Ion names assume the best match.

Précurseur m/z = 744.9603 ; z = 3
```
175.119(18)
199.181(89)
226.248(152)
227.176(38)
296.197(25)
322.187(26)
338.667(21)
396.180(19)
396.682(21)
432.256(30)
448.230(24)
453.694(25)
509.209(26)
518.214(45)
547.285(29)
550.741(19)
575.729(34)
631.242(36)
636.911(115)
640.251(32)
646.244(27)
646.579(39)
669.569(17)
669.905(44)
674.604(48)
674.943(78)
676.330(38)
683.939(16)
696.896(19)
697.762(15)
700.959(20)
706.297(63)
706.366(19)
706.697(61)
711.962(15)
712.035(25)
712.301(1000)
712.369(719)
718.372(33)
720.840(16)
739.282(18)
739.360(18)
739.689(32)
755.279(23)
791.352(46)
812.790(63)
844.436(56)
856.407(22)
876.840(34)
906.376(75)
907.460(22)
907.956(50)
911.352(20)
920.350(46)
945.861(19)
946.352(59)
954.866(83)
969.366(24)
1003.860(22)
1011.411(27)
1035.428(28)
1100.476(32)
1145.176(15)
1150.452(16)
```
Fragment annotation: 432.256: y3 +REK, 547.285: y4 +D, 676.330: y5 +E, 338.667: y5++, 791.352: y6 +D, 396.180: y6++, 906.376: y7 +D, 453.694: y7++, 1035.428: y8 +E, 518.214: y8++, 1150.452: y9 +D, 575.729: y9++, 640.251: y10++ +E, 697.762: y11++ +D, 755.279: y12++ +D, 812.790: y13++ +D, 876.840: y14++ +K, 920.350: y15++ +S, 1003.860: y16++ +S(+79.97), 669.569: y16+++, 227.176: b2 +LL, 509.209: y8-H2O++, 631.242: y10-H2O++, 911.352: y15-H2O++, 954.866: y16-H3PO4++, 1011.411: y17-H3PO4++, 296.197: b3-H3PO4, 856.407: b8-H3PO4, 1100.476: b10-H3PO4, 550.741: b10-H3PO4++, 199.181: a2, 712.301: p-H3PO4+++, 739.282: p-NH3+++
Best candidate: LLS(+79.97)SKDDDEDEDDEDREK
Match confidence: medium, 70%
Close rivals: LLSS(+79.97)KDDDEDEDDEDREK, very low, 30%
Observed mass: 2231.859 Da

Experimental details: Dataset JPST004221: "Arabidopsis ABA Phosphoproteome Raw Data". Species of origin: Arabidopsis thaliana. Experimental condition: strain: Col-0; genotype: wild type; material: root; treatment: abscisic acid (ABA); dose: 50 µM; time: 0 min; extract: phosphopeptide enrichment (HAMMOC). Cleaved with trypsin. Spectra were acquired by HCD fragmentation; the instrument was Q Exactive.